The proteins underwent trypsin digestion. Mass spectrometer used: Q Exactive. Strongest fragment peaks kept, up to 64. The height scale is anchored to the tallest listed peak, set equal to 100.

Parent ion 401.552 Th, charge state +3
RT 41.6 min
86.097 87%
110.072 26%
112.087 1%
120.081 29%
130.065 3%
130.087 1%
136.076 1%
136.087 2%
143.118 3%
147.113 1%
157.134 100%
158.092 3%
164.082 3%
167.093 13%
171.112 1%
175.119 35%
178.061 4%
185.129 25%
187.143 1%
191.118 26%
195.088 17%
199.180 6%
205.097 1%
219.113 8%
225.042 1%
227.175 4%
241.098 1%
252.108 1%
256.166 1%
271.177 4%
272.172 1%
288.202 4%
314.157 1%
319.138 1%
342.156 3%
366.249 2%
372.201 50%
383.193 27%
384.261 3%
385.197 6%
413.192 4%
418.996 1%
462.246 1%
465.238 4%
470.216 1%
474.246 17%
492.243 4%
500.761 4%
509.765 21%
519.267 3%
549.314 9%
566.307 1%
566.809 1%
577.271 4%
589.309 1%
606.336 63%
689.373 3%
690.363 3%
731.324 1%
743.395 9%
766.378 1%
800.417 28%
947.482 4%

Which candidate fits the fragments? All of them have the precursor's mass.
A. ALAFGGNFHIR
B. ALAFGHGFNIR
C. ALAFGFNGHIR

Option B. Matching the b and y ions to the spectrum gives 11 for A, 13 for B and 11 for C.

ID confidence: very high, 99%
Fragment annotation:
y1: 175.119
y2: 288.202
y4: 549.314
y5: 606.336
y6: 743.395
y6^2: 372.201
y7: 800.417
y8: 947.482
y8^2: 474.246
y9^2: 509.765
y10^2: 566.307
b2: 185.129
b3: 256.166
y1-NH3: 158.092
y2-NH3: 271.177
y5-NH3: 589.309
a2: 157.134
internal GH-CO: 167.093
internal AF-CO: 191.118
internal GH: 195.088
internal FG: 205.097
internal AF: 219.113
internal GHG: 252.108
internal GFN: 319.138
internal FGH: 342.156
internal AFGH: 413.192
imm L/I: 86.097
imm H: 110.072
imm R-NH3: 112.087
imm F: 120.081
y10^2 isotope: 566.809